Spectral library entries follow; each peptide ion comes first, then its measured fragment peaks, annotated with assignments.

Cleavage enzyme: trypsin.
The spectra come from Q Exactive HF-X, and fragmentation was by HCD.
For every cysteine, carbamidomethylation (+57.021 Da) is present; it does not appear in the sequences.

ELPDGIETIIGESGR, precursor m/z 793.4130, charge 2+
136.077;18, 175.121;14 <y1>
185.094;6 <PD-CO internal>, 185.167;12
197.131;7, 213.090;24 <PD internal>
213.163;8, 215.142;43 <a2>
225.125;5 <b2-H2O>, 228.137;10
243.137;11 <b2>, 247.111;9
249.163;17, 265.121;54
270.112;30 <PDG internal>, 275.106;17
277.158;8, 293.117;99
319.176;15 <y3>, 322.192;11
337.193;11, 355.202;32
360.198;10, 383.198;23 <LPDG internal>
388.192;24, 406.202;34
410.179;6, 435.278;10
448.221;5 <y4>, 466.239;5
484.247;5 <a5>, 494.231;10 <b5-H2O>
505.242;52 <y5>, 512.240;23 <b5>
531.758;5, 566.318;12
579.321;6, 595.279;11
607.317;6 <b6-H2O>, 613.290;9 <PDGIET internal>
618.329;50 <y6>, 625.326;5 <b6>
663.347;16 <y13-H2O(2+)>, 665.389;20
672.352;100 <y13(2+)>, 708.362;9
726.378;7, 731.414;22 <y7>
821.439;6, 832.463;36 <y8>
837.438;33, 943.490;6 <y9-H2O>
952.468;43, 961.506;72 <y9>
1062.522;9, 1063.508;21
1074.589;7 <y10>, 1080.528;52
1131.614;21 <y11>, 1179.597;43
1246.641;15 <y12>, 1292.694;8
1293.680;7, 1343.696;29 <y13>
Confidence: 0.90

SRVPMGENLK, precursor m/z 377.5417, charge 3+
103.056;2, 104.054;2 <imm. M>
110.073;2, 115.089;2
120.083;100, 129.104;5 <y1-H2O>
130.088;2 <y1-NH3>, 136.078;3
145.099;1, 147.115;4 <y1>
157.099;2, 158.093;2
159.079;1, 172.111;1 <b3(2+)>
173.094;1, 173.131;5
175.121;7, 185.095;2
187.074;3, 191.121;43
199.183;1, 200.143;2
201.126;2, 206.640;4
219.116;27, 220.637;5 <b4(2+)>
227.117;3 <b2-NH3>, 244.144;8 <b2>
248.160;3, 251.153;2
260.200;2 <y2>, 277.673;3
289.136;1, 290.153;2
294.654;2, 300.939;1
301.118;7 <GEN internal>, 315.218;6 <a3>
329.161;2, 343.213;47 <b3>
346.156;2, 361.545;1
363.185;8, 373.260;1
374.245;4 <y3>, 381.229;1
386.207;2, 442.247;2
447.210;2, 464.235;16
483.312;2, 503.287;2 <y4>
517.262;4, 518.250;3
535.273;68, 535.340;1
543.305;2, 554.337;3
560.312;24 <y5>, 569.362;2
571.311;2 <b5>, 588.303;2
606.311;32, 691.354;4 <y6>
Confidence: 0.99

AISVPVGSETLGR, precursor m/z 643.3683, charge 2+
101.719;4, 101.830;1
157.136;23 <a2>, 159.094;3
159.115;7 <SV-CO internal>, 169.136;8 <VP-CO internal>
185.131;21 <b2>, 187.110;1 <SV internal>
197.131;5 <VP internal>, 232.143;1 <y2>
254.153;45 <b3-H2O>, 272.164;21 <b3>
282.185;1, 300.930;2
308.201;3, 310.179;1
325.227;8, 335.211;2
343.239;4 <a4>, 353.223;17 <b4-H2O>
371.233;1 <b4>, 446.277;3 <y4>
458.254;27 <y9(2+)>, 507.790;3 <y10(2+)>
575.323;1 <y5>, 662.357;2 <y6>
719.378;15 <y7>, 818.449;5 <y8>
897.488;2 <y9-H2O>, 898.483;2
915.501;100 <y9>, 970.474;1
1014.569;2 <y10>, 1061.528;1
1101.603;12 <y11>
Confidence: 0.99

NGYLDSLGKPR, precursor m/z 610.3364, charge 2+
101.073;15, 110.073;30
120.083;16, 129.104;36
130.088;17, 133.045;13
133.063;14, 136.078;84 <imm. Y>
138.057;34, 147.115;42
172.074;32 <b2>, 175.121;16 <y1>
185.167;38, 186.126;13
199.110;11, 204.137;23
209.143;12, 213.163;14
215.142;45, 216.101;13
227.106;24, 237.138;14
243.137;32, 244.096;34
251.106;11, 260.200;13
272.176;29 <y2>, 309.134;13
315.170;13, 329.099;10
332.199;15, 335.139;70 <b3>
350.140;12, 351.141;14
355.075;10, 373.215;16
457.295;30 <y4>, 471.758;16
495.263;13, 503.258;20
503.758;100, 524.319;10
524.801;13 <y9(2+)>, 553.311;15 <y10(2+)>
570.384;11 <y5>, 591.345;19
592.813;10, 596.285;10
601.330;11 <p-H2O(2+)>, 601.821;22 <p-NH3(2+)>
629.243;11, 657.413;32 <y6>
690.414;17, 761.458;16
772.441;64 <y7>, 780.405;11
811.504;11, 863.465;18
885.527;65 <y8>, 942.513;13
959.499;13, 960.469;12
976.542;32, 1006.514;21
Confidence: 0.99